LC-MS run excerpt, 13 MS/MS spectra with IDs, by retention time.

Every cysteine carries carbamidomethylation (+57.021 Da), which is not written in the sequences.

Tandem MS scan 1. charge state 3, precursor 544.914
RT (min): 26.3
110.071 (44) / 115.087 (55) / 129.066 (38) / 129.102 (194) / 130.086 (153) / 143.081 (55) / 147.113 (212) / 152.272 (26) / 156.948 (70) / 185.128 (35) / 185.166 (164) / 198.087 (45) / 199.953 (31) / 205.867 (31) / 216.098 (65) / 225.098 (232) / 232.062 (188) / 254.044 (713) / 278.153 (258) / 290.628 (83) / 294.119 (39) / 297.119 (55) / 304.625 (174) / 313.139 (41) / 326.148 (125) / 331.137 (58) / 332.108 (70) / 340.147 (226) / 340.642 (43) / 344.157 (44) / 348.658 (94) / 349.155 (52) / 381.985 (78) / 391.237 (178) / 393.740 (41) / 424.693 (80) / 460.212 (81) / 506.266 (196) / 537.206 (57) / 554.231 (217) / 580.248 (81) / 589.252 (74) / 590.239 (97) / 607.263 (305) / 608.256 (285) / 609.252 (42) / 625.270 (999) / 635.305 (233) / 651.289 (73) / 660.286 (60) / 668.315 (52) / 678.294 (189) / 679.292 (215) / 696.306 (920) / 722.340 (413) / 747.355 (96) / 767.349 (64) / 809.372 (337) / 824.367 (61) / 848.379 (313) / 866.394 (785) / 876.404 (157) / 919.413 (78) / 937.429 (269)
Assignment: SHSQGGAAAGSSEDLMK (0.99)
From protein: ADP-ribosylation factor-binding protein GGA1 (GGA1, Q9UJY5)
Measured neutral mass: 1631.720 Da
Peak assignments:
147.113,y1 +K
278.153,y2 +M
391.237,y3 +L
506.266,y4 +D
635.305,y5 +E
722.340,y6 +S
809.372,y7 +S
866.394,y8 +G
937.429,y9 +A
225.098,b2 +SH
554.231,b6
625.270,b7 +A
313.139,b7++
696.306,b8 +A
348.658,b8++
767.349,b9 +A
824.367,b10 +G
678.294,b15++
129.102,y1-H2O
130.086,y1-NH3
848.379,y8-H2O
424.693,y8-H2O++
919.413,y9-H2O
460.212,y9-H2O++
294.119,b3-H2O
537.206,b6-NH3
607.263,b7-H2O
304.625,b7-NH3++
340.147,b8-NH3++
668.315,a8
115.087,internal AA-CO
129.066,internal GA
143.081,internal AA
198.087,internal SQ-H2O
216.098,internal SQ
332.108,internal SED
110.071,immonium H

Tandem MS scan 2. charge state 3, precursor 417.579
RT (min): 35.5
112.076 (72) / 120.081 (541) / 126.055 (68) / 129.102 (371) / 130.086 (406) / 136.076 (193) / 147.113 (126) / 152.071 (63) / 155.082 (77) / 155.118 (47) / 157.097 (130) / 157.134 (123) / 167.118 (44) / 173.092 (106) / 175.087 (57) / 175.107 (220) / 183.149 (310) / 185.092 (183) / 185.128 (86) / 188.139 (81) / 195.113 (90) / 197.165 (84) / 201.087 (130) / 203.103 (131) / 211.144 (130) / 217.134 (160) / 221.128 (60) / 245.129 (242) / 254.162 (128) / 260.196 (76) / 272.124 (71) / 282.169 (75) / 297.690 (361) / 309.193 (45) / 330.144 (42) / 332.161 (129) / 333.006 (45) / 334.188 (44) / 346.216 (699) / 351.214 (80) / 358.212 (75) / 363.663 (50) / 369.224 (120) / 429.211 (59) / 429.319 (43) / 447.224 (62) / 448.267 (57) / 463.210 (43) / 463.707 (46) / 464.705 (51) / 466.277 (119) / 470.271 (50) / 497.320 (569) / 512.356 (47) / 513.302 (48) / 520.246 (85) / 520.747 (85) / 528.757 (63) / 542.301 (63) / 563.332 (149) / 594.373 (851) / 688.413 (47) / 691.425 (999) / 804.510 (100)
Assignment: TTFPLPPPRPK (0.99)
From protein: ADP-ribosylation factor-binding protein GGA1 (GGA1, Q9UJY5)
Measured neutral mass: 1249.715 Da
Peak assignments:
147.113,y1 +K
497.320,y4 +PRP
594.373,y5 +P
297.690,y5++
691.425,y6 +P
346.216,y6++
804.510,y7 +L
203.103,b2 +TT
447.224,b4 +FP
129.102,y1-H2O
130.086,y1-NH3
185.092,b2-H2O
332.161,b3-H2O
429.211,b4-H2O
542.301,b5-H2O
175.107,a2
167.118,internal PP-CO
183.149,internal PL-CO
195.113,internal PP
211.144,internal PL
217.134,internal FP-CO
245.129,internal FP
254.162,internal PR
351.214,internal PPR
358.212,internal FPL
448.267,internal PPPR
120.081,immonium F

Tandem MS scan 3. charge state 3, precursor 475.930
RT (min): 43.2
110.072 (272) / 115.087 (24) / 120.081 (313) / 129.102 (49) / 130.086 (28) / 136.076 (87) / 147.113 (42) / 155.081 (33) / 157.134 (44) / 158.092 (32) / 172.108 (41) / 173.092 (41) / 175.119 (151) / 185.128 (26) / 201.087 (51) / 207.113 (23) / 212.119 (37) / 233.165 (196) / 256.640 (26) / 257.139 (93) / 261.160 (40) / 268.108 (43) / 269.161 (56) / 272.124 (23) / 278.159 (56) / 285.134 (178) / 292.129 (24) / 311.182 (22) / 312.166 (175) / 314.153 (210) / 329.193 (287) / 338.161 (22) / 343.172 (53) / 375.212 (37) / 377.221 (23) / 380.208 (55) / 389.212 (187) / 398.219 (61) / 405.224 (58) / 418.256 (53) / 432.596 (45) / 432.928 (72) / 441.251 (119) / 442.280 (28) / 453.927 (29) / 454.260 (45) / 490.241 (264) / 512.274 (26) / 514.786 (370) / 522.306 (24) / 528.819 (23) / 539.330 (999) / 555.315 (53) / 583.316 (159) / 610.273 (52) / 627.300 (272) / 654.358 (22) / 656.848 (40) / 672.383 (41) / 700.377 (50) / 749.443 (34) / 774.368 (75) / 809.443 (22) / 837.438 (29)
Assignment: LFHFARDPLPGR (0.99)
From protein: ADP-ribosylation factor-binding protein GGA1 (GGA1, Q9UJY5)
Measured neutral mass: 1424.768 Da
Peak assignments:
175.119,y1 +R
329.193,y3 +PG
442.280,y4 +L
539.330,y5 +P
654.358,y6 +D
441.251,y8++ +AR
514.786,y9++ +F
583.316,y10++ +H
389.212,y10+++
656.848,y11++ +F
261.160,b2 +LF
398.219,b3 +H
158.092,y1-NH3
311.182,y3-H2O
312.166,y3-NH3
522.306,y5-NH3
380.208,b3-H2O
233.165,a2
155.081,internal PG
257.139,internal FH-CO
285.134,internal FH
343.172,internal ARD
375.212,internal FAR
490.241,internal FARD
512.274,internal HFAR
110.072,immonium H
120.081,immonium F

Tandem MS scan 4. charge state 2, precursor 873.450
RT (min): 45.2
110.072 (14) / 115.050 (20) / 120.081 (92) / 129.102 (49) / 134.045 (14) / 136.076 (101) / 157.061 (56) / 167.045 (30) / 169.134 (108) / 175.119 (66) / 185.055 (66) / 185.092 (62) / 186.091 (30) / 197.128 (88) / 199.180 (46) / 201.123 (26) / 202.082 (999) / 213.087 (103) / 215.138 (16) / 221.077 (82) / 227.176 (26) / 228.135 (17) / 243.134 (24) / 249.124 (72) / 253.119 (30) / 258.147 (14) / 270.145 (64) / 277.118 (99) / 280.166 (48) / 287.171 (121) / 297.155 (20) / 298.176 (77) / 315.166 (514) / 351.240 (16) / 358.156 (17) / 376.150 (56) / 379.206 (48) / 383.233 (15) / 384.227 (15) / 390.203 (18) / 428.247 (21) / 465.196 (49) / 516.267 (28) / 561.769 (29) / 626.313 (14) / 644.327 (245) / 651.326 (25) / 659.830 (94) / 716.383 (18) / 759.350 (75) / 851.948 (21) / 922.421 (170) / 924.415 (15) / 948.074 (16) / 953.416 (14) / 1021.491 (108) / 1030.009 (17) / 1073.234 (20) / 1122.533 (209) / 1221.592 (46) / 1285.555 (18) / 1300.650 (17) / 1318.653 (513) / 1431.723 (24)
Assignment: SNILPVTVYDQHGFR (0.99)
From protein: ADP-ribosylation factor-binding protein GGA1 (GGA1, Q9UJY5)
Measured neutral mass: 1744.885 Da
Peak assignments:
175.119,y1 +R
379.206,y3 +GF
516.267,y4 +H
644.327,y5 +Q
759.350,y6 +D
922.421,y7 +Y
1021.491,y8 +V
1122.533,y9 +T
561.769,y9++
1221.592,y10 +V
1318.653,y11 +P
659.830,y11++
1431.723,y12 +L
202.082,b2 +SN
315.166,b3 +I
428.247,b4 +L
1300.650,y11-H2O
185.055,b2-NH3
297.155,b3-H2O
287.171,a3
169.134,internal PV-CO
197.128,internal PV
199.180,internal IL-CO
201.123,internal VT
227.176,internal IL
228.135,internal NI
280.166,internal PVT-H2O
298.176,internal PVT
110.072,immonium H
120.081,immonium F
136.076,immonium Y

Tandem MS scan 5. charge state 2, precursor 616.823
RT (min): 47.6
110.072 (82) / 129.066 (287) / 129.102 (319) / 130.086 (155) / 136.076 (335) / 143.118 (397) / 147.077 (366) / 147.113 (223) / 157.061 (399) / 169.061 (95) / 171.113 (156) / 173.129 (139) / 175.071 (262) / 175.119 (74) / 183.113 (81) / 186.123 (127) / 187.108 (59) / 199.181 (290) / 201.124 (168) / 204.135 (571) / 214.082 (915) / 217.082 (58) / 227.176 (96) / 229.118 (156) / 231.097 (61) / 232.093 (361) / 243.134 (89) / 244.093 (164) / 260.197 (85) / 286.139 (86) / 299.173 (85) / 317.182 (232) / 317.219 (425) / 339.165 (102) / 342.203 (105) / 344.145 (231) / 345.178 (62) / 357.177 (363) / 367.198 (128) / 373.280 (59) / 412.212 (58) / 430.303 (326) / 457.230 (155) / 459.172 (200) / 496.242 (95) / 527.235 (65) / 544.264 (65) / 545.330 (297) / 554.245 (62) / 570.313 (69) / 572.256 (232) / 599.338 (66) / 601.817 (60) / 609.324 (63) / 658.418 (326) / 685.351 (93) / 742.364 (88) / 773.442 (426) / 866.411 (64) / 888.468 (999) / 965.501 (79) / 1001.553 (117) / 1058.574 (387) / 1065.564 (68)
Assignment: SSGLDDLDLLGK (0.99)
From protein: ADP-ribosylation factor-binding protein GGA1 (GGA1, Q9UJY5)
Measured neutral mass: 1231.631 Da
Peak assignments:
147.113,y1 +K
204.135,y2 +G
317.219,y3 +L
430.303,y4 +L
545.330,y5 +D
658.418,y6 +L
773.442,y7 +D
888.468,y8 +D
1001.553,y9 +L
1058.574,y10 +G
175.071,b2 +SS
232.093,b3 +G
345.178,b4 +L
129.102,y1-H2O
130.086,y1-NH3
186.123,y2-H2O
187.108,y2-NH3
157.061,b2-H2O
214.082,b3-H2O
147.077,a2
317.182,a4
143.118,internal GL-CO
171.113,internal GL
199.181,internal LL-CO
201.124,internal LD-CO
227.176,internal LL
229.118,internal LD
286.139,internal GLD
342.203,internal LDL
344.145,internal LDD
457.230,internal LDDL
459.172,internal DDLD

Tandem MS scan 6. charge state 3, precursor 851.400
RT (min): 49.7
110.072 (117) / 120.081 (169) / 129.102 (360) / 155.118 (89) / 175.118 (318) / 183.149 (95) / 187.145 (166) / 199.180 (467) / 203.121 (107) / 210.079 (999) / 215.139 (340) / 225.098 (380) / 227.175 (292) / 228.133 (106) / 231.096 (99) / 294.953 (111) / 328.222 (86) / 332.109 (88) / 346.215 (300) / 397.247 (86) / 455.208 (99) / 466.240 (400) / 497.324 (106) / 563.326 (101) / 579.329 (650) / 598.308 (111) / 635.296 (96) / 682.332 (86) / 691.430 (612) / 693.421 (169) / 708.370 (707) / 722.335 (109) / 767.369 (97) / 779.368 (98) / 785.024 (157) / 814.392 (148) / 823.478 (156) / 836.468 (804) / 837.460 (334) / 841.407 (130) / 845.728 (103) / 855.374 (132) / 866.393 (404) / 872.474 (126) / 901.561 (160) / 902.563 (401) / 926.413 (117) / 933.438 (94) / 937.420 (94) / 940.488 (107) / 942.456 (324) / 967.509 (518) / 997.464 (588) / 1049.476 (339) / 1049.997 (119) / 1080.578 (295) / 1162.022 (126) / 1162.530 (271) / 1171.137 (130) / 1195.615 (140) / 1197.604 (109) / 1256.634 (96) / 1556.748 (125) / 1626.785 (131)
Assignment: VMSHSQGGAAAGSSEDLMKELYQR (0.99)
From protein: ADP-ribosylation factor-binding protein GGA1 (GGA1, Q9UJY5)
Measured neutral mass: 2551.178 Da
Peak assignments:
175.118,y1 +R
466.240,y3 +YQ
579.329,y4 +L
708.370,y5 +E
836.468,y6 +K
967.509,y7 +M
1080.578,y8 +L
1195.615,y9 +D
598.308,y9++
1626.785,y14
455.208,b4
855.374,b9
926.413,b10 +A
997.464,b11 +A
933.438,y18-NH3++
203.121,a2
845.728,prec-NH3+++
332.109,internal SED
110.072,immonium H

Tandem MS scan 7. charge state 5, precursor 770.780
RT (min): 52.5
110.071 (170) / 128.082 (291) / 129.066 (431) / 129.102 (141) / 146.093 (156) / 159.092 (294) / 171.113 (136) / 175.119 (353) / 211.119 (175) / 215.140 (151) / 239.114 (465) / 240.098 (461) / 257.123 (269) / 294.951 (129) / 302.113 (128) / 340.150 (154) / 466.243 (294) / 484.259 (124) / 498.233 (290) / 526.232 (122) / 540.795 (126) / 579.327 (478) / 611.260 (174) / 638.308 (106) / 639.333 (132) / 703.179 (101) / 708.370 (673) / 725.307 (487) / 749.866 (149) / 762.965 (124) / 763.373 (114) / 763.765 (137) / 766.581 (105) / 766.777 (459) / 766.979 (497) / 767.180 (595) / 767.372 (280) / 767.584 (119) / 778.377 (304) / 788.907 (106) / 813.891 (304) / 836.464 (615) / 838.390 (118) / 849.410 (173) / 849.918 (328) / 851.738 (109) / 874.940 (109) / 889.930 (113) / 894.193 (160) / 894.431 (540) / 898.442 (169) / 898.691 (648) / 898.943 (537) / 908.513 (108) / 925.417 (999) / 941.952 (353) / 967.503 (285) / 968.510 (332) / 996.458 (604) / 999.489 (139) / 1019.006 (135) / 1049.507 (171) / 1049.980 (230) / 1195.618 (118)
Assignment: (+42.01)-VNNNVKLLTEMVMSHSQGGAAAGSSEDLMKELYQR (0.90)
From protein: ADP-ribosylation factor-binding protein GGA1 (GGA1, Q9UJY5)
Measured neutral mass: 3848.864 Da
Peak assignments:
175.119,y1 +R
466.243,y3 +YQ
579.327,y4 +L
708.370,y5 +E
836.464,y6 +K
967.503,y7 +M
484.259,y7++
540.795,y8++ +L
1195.618,y9 +D
749.866,y12++ +SSE
778.377,y13++ +G
813.891,y14++ +A
849.410,y15++ +A
941.952,y18++ +GGA
1049.507,y20++ +SQ
767.180,prec-H2O^5
767.372,prec-NH3^5
257.123,internal GGAA
110.071,immonium H
849.918,y15++ M+1
968.510,y7 M+1

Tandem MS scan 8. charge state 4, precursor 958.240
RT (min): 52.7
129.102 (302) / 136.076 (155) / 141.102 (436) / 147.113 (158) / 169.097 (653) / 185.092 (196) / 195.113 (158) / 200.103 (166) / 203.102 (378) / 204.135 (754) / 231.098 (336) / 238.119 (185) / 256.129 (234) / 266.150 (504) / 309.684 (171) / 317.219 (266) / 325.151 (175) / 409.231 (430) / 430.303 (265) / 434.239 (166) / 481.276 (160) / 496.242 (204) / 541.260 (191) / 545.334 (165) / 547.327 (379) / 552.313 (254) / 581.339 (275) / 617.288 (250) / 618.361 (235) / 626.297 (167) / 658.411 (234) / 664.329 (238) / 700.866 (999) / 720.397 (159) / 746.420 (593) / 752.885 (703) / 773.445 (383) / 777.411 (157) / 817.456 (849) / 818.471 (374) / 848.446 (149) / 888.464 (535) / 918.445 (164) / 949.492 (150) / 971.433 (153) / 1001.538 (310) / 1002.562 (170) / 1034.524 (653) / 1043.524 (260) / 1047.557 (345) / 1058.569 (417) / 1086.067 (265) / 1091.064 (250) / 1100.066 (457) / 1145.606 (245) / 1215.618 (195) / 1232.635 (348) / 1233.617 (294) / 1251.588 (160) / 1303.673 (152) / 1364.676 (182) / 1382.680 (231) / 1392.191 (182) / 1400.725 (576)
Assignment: TEPPAPALAQAPSMESRPPAQTSLPASSGLDDLDLLGK as its M+1 isotope (0.85)
From protein: ADP-ribosylation factor-binding protein GGA1 (GGA1, Q9UJY5)
Measured neutral mass: 3828.931 Da (M+1 peak)
Peak assignments:
147.113,y1 +K
204.135,y2 +G
317.219,y3 +L
430.303,y4 +L
545.334,y5 +D
658.411,y6 +L
773.445,y7 +D
888.464,y8 +D
1001.538,y9 +L
1058.569,y10 +G
1145.606,y11 +S
1232.635,y12 +S
1303.673,y13 +A
1400.725,y14 +P
700.866,y14++
231.098,b2 +TE
496.242,b5 +PPA
664.329,b7 +PA
777.411,b8 +L
848.446,b9 +A
1047.557,b11 +QA
129.102,y1-H2O
1215.618,y12-NH3
1382.680,y27-H2O++
203.102,a2
141.102,internal PA-CO
169.097,internal PA
185.092,internal PS
195.113,internal PP
200.103,internal AQ
238.119,internal APS-H2O
256.129,internal APS
266.150,internal PPA
434.239,internal PPAPA
481.276,internal PALAQ
547.327,internal PPAPAL
552.313,internal PALAQA

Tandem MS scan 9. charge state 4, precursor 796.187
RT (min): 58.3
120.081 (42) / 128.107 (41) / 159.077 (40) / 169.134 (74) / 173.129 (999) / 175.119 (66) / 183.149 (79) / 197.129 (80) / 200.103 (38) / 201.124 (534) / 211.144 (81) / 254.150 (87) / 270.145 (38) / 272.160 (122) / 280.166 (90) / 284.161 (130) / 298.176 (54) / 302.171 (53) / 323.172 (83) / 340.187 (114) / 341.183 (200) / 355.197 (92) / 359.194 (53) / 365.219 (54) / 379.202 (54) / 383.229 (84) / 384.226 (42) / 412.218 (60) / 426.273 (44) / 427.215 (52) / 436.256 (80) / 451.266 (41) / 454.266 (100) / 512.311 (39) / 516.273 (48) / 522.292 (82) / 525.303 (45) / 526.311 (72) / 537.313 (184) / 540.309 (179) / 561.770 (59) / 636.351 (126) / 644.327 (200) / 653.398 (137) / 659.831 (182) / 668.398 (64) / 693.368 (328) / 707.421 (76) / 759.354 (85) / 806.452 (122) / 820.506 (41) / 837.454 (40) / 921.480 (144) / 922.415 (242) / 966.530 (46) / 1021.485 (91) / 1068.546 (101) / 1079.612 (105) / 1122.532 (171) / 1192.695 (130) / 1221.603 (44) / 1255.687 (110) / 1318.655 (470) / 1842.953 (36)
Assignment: SLASITVPLESIKPSNILPVTVYDQHGFR (0.99)
From protein: ADP-ribosylation factor-binding protein GGA1 (GGA1, Q9UJY5)
Measured neutral mass: 3180.719 Da
Peak assignments:
175.119,y1 +R
516.273,y4 +HGF
644.327,y5 +Q
759.354,y6 +D
922.415,y7 +Y
1021.485,y8 +V
1122.532,y9 +T
561.770,y9++
1221.603,y10 +V
1318.655,y11 +P
659.831,y11++
1842.953,y16
837.454,y22+++
201.124,b2 +SL
272.160,b3 +A
359.194,b4 +S
254.150,b3-H2O
341.183,b4-H2O
454.266,b5-H2O
173.129,a2
159.077,internal AS
169.134,internal VP-CO
183.149,internal PL-CO
197.129,internal VP
211.144,internal PL
280.166,internal TVP-H2O
284.161,internal SIT-H2O
298.176,internal TVP
302.171,internal SIT
340.187,internal PLE
412.218,internal PSNI
426.273,internal SIKP
525.303,internal PSNIL
668.398,internal PLESIK
120.081,immonium F

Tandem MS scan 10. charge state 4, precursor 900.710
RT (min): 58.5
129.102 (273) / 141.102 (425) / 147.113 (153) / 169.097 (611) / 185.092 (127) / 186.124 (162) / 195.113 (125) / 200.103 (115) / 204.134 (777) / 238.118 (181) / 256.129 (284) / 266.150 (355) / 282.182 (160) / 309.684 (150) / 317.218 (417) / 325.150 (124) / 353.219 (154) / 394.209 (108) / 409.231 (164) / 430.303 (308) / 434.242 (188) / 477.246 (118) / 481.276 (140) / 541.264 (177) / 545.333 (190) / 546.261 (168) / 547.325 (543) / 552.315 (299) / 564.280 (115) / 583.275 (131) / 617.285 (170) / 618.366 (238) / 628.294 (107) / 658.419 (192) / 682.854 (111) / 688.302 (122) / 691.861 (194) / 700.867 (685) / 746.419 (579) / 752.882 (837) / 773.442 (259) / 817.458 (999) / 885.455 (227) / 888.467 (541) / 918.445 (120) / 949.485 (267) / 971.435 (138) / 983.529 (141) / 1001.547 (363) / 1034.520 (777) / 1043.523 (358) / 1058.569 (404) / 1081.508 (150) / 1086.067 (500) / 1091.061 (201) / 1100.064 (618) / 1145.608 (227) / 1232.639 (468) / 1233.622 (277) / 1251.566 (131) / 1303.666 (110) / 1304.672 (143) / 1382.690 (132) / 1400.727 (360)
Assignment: PPAPALAQAPSMESRPPAQTSLPASSGLDDLDLLGK as its M+1 isotope (0.90)
From protein: ADP-ribosylation factor-binding protein GGA1 (GGA1, Q9UJY5)
Measured neutral mass: 3598.811 Da (M+1 peak)
Peak assignments:
147.113,y1 +K
204.134,y2 +G
317.218,y3 +L
430.303,y4 +L
545.333,y5 +D
658.419,y6 +L
773.442,y7 +D
888.467,y8 +D
1058.569,y10 +GL
1145.608,y11 +S
1232.639,y12 +S
1303.666,y13 +A
1400.727,y14 +P
700.867,y14++
195.113,b2 +PP
266.150,b3 +A
434.242,b5 +PA
547.325,b6 +L
618.366,b7 +A
746.419,b8 +Q
817.458,b9 +A
1001.547,b11 +PS
752.882,b15++
885.455,b18++ +PPA
949.485,b19++ +Q
1043.523,b21++ +TS
1100.064,b22++ +L
129.102,y1-H2O
186.124,y2-H2O
691.861,y14-H2O++
983.529,b11-H2O
1034.520,b21-H2O++
1091.061,b22-H2O++
141.102,internal PA-CO
169.097,internal PA
185.092,internal PS
200.103,internal AQ
238.118,internal APS-H2O
256.129,internal APS
282.182,internal PAL
353.219,internal APAL
394.209,internal PPAQ
481.276,internal PALAQ
552.315,internal PALAQA
1304.672,y13 M+1

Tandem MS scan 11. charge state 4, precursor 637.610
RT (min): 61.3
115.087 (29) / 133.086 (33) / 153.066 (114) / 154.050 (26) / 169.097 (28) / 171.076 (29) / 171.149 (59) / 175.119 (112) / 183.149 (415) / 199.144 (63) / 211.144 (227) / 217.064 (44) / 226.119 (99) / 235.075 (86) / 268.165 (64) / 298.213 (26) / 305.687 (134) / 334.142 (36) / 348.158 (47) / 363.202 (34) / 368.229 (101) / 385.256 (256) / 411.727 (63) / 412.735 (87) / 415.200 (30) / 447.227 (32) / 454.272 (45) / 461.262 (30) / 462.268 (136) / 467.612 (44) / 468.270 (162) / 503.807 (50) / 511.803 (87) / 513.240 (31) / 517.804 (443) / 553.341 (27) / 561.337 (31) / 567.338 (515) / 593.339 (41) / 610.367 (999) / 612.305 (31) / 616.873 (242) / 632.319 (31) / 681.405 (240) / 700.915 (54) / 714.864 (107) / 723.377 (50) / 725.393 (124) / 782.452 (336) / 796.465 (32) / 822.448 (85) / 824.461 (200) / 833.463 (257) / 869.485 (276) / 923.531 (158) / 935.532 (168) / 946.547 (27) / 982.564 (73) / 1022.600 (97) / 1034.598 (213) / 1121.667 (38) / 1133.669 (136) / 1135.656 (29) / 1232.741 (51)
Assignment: PLPGRSDVLVVVVSM(+15.99)LSTAPQPIR (0.99)
From protein: ADP-ribosylation factor-binding protein GGA1 (GGA1, Q9UJY5)
Measured neutral mass: 2546.411 Da
Peak assignments:
175.119,y1 +R
385.256,y3 +PI
610.367,y5 +PQ
305.687,y5++
681.405,y6 +A
782.452,y7 +T
869.485,y8 +S
982.564,y9 +L
211.144,b2 +PL
723.377,b7
822.448,b8 +V
411.727,b8++
935.532,b9 +L
468.270,b9++
1034.598,b10 +V
517.804,b10++
1133.669,b11 +V
567.338,b11++
1232.741,b12 +V
616.873,b12++
368.229,y3-NH3
593.339,y5-NH3
700.915,b14-H2O++
183.149,a2
169.097,internal AP
171.149,internal VV-CO
199.144,internal VV
217.064,internal SM(+15.99)-H2O
226.119,internal PQ
235.075,internal SM(+15.99)
268.165,internal LPG
298.213,internal VVV
334.142,internal VSM(+15.99)
348.158,internal SM(+15.99)L
447.227,internal VSM(+15.99)L
513.240,internal PGRSD

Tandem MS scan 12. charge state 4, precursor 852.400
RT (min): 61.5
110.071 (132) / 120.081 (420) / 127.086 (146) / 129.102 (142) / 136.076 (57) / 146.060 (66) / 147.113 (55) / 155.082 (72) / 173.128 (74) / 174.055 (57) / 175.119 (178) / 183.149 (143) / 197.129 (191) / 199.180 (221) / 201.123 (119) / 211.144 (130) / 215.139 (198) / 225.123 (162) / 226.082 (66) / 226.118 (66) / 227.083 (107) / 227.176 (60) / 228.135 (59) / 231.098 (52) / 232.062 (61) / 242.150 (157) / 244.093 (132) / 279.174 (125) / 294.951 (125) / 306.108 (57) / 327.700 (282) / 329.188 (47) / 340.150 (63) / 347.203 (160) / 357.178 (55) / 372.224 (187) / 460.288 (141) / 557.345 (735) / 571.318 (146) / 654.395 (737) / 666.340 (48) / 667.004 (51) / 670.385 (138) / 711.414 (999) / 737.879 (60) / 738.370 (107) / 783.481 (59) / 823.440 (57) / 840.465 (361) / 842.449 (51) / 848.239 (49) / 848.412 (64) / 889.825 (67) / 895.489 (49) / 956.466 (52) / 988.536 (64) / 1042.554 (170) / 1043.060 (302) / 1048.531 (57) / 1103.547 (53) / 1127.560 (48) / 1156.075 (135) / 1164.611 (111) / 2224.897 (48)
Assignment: (+43.01)-LNKELDWASINGFCEQLNEDFEGPPLATR (0.90)
From protein: ADP-ribosylation factor-binding protein GGA1 (GGA1, Q9UJY5)
Measured neutral mass: 3405.571 Da
Peak assignments:
175.119,y1 +R
347.203,y3 +AT
460.288,y4 +L
557.345,y5 +P
279.174,y5++
654.395,y6 +P
327.700,y6++
711.414,y7 +G
840.465,y8 +E
823.440,y8-NH3
738.370,b6-H2O
129.102,a1
127.086,internal GP-CO
155.082,internal GP
173.128,internal SI-CO
183.149,internal PL-CO
201.123,internal SI
211.144,internal PL
226.082,internal NE-H2O
228.135,internal IN
242.150,internal QL
244.093,internal NE
357.178,internal LNE
120.081,immonium F

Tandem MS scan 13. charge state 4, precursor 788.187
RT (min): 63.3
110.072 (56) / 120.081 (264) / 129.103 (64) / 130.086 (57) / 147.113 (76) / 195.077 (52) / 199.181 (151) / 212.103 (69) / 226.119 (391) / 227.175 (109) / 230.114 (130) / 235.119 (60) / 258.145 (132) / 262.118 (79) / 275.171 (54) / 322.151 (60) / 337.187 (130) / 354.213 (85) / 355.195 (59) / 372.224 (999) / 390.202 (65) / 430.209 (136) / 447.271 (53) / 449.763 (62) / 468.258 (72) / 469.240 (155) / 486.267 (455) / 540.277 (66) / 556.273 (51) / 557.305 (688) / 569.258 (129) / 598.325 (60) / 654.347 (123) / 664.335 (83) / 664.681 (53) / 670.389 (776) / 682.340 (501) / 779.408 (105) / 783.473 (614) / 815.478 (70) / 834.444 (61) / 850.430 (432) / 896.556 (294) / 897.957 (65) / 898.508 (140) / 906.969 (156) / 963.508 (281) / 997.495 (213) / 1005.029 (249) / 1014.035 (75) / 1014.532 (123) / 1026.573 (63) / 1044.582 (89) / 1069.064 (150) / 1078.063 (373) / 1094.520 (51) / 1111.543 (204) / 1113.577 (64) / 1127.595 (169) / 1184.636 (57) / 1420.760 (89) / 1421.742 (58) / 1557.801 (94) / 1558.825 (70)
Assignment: PPSGTELPAFNPIVHPSAITQVLLLANPQK (0.99)
From protein: ADP-ribosylation factor-binding protein GGA1 (GGA1, Q9UJY5)
Measured neutral mass: 3148.719 Da
Peak assignments:
147.113,y1 +K
275.171,y2 +Q
372.224,y3 +P
486.267,y4 +N
557.305,y5 +A
670.389,y6 +L
783.473,y7 +L
896.556,y8 +L
569.258,b6
682.340,b7 +L
850.430,b9 +PA
997.495,b10 +F
1111.543,b11 +N
1420.760,b14 +PIV
1557.801,b15 +H
906.969,b18++ +PSA
963.508,b19++ +I
1014.035,b20++ +T
1078.063,b21++ +Q
1127.595,b22++ +V
129.103,y1-H2O
130.086,y1-NH3
258.145,y2-NH3
354.213,y3-H2O
355.195,y3-NH3
468.258,y4-H2O
469.240,y4-NH3
540.277,y5-NH3
664.335,b7-H2O
1094.520,b11-NH3
897.957,b18-H2O++
1005.029,b20-H2O++
1069.064,b21-H2O++
654.347,a7
199.181,internal LL-CO
212.103,internal NP
226.119,internal PQ
227.175,internal LL
230.114,internal TQ
235.119,internal HP
262.118,internal FN
322.151,internal HPS
430.209,internal PAFN
447.271,internal PIVH
110.072,immonium H
120.081,immonium F
1014.532,b20++ M+1

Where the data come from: Source organism: Homo sapiens. The technique used to fragment the peptides was HCD.